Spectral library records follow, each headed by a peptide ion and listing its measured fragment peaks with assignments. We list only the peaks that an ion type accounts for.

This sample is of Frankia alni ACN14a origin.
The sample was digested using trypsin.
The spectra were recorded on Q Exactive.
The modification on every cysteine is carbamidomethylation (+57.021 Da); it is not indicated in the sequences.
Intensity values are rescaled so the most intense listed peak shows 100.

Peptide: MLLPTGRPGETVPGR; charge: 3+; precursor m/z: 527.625
155.081 | 1 PG internal; 175.119 | 6 y1; 217.137 | 41 a2; 245.132 | 28 b2; 312.165 | 5 y3-NH3; 329.193 | 5 y3; 358.216 | 4 b3; 408.555 | 14 y12^3; 412.230 | 3 PTGR internal; 513.283 | 4 y10^2
529.311 | 2 y5; 563.802 | 15 y11^2; 568.794 | 2 b11-NH3^2; 603.323 | 5 y12-H2O^2; 603.820 | 8 y12-NH3^2; 612.328 | 100 y12^2; 659.863 | 2 y13-H2O^2; 660.360 | 2 y13-NH3^2; 668.871 | 24 y13^2; 725.415 | 6 y14^2
812.427 | 8 y8
Reliability: 0.99

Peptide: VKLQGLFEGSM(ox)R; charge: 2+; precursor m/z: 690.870
101.071 | 8 imm Q; 102.055 | 8 imm E; 112.087 | 16 imm R-NH3; 120.081 | 27 imm F; 158.092 | 16 y1-NH3; 175.119 | 94 y1; 228.171 | 62 b2; 299.171 | 5 LQG internal; 323.243 | 16 b3-H2O; 341.256 | 30 b3
402.207 | 7 y4-CH4SO; 466.207 | 19 y4; 595.251 | 18 y5; 609.333 | 19 y11-CH4SO^2; 641.334 | 31 y11^2; 658.871 | 43 p-CH4SO^2; 678.325 | 24 y6-CH4SO; 742.314 | 31 y6; 791.400 | 13 y7-CH4SO; 848.425 | 68 y8-CH4SO
855.401 | 5 y7; 912.424 | 61 y8; 976.487 | 50 y9-CH4SO; 1023.454 | 7 y9-NH3; 1040.482 | 37 y9; 1089.572 | 100 y10-CH4SO; 1153.569 | 57 y10
Reliability: 0.99

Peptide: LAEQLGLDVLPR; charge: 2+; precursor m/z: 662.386
101.072 | 7 imm Q; 102.055 | 7 imm E; 143.118 | 3 LG-CO internal; 157.134 | 24 a2; 171.113 | 3 LG internal; 173.092 | 2 AE-CO internal; 175.119 | 11 y1; 185.129 | 35 b2; 201.087 | 9 AE internal; 214.155 | 3 QL-CO internal
240.098 | 17 EQ-H2O internal; 242.149 | 4 QL internal; 255.145 | 8 y2-NH3; 258.109 | 18 EQ internal; 272.172 | 29 y2; 286.141 | 2 GLD internal; 286.177 | 2 a3; 314.171 | 11 b3; 329.146 | 14 AEQ internal; 353.182 | 6 EQL-H2O internal
368.230 | 2 y3-NH3; 371.193 | 3 EQL internal; 385.206 | 2 GLDV internal; 385.256 | 13 y3; 414.235 | 3 a4; 424.218 | 1 b4-H2O; 425.204 | 3 b4-NH3; 442.230 | 13 b4; 484.325 | 32 y4; 496.797 | 7 y9-H2O^2
527.321 | 3 a5; 555.315 | 5 b5; 599.352 | 26 y5; 612.337 | 2 b6; 712.436 | 12 y6; 769.457 | 100 y7; 882.541 | 48 y8; 992.591 | 2 y9-H2O; 993.576 | 8 y9-NH3; 1010.598 | 15 y9
1121.639 | 3 y10-H2O; 1139.639 | 12 y10; 1210.677 | 5 y11
Reliability: 0.99

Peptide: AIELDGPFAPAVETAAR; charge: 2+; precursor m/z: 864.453
120.081 | 3 imm F; 127.087 | 1 GP-CO internal; 155.082 | 3 GP internal; 157.134 | 38 a2; 169.097 | 2 AP internal; 175.119 | 8 y1; 185.129 | 42 b2; 215.139 | 5 IE-CO internal; 217.134 | 4 PF-CO internal; 225.123 | 7 IE-H2O internal
243.134 | 7 IE internal; 245.128 | 4 PF internal; 246.157 | 2 y2; 268.165 | 1 PAV internal; 270.107 | 2 DGP internal; 286.140 | 1 LDG internal; 286.176 | 1 a3; 300.157 | 1 AVE internal; 302.150 | 4 GPF internal; 314.171 | 33 b3
316.166 | 4 PFA internal; 340.149 | 9 ELD-H2O internal; 356.219 | 2 IEL internal; 358.160 | 6 ELD internal; 373.187 | 3 GPFA internal; 383.192 | 2 LDGP internal; 399.261 | 2 a4; 407.722 | 2 y8^2; 415.185 | 2 ELDG internal; 417.174 | 1 DGPF internal
418.241 | 8 y4; 427.255 | 3 b4; 524.270 | 1 b5-H2O; 542.284 | 3 b5; 547.284 | 8 y5; 565.306 | 2 y11^2; 569.298 | 1 PAVETA internal; 599.305 | 1 b6; 646.353 | 3 y6; 717.392 | 3 y7
796.433 | 1 y8-H2O; 797.419 | 4 y8-NH3; 814.442 | 100 y8; 825.414 | 1 b8-H2O; 843.421 | 2 b8; 885.479 | 23 y9; 914.458 | 1 b9; 1032.547 | 7 y10; 1129.600 | 40 y11; 1168.618 | 1 y12-H2O
1169.605 | 2 y12-NH3; 1186.622 | 53 y12; 1283.638 | 3 y13-H2O; 1301.650 | 32 y13; 1414.733 | 7 y14; 1525.762 | 1 y15-H2O; 1543.778 | 3 y15
Reliability: 0.99